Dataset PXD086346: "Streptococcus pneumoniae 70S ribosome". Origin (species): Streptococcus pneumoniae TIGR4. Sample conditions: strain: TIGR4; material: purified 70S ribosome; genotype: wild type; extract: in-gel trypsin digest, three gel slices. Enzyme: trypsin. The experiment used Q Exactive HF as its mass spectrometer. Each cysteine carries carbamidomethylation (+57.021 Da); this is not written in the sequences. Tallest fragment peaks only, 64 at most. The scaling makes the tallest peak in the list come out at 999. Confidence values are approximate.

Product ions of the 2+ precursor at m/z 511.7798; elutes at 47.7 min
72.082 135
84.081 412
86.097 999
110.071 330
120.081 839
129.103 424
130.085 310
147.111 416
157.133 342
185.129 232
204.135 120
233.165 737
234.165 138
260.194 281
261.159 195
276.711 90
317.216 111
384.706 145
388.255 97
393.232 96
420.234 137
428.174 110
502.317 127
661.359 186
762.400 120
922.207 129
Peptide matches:
  LFTGSEALGK	99%
Mods: none; Monoisotopic mass: 1021.5444 Da; Explained intensity: 76%; Backbone bonds with an ion: 6 of 9; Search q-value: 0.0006; Order taken from the database: L1-F2, G4-E6
Ion assignments:
m/z 84.08: immonium K-NH3
m/z 86.10: immonium L/I
m/z 120.08: immonium F
m/z 129.10: y1-H2O+
m/z 130.09: y1-NH3+
m/z 147.11: y1+
m/z 157.13: internal AL-CO
m/z 185.13: internal AL
m/z 204.14: y2+
m/z 233.17: a2+
m/z 261.16: b2+
m/z 317.22: y3+
m/z 388.26: y4+
m/z 661.36: y7+
m/z 762.40: y8+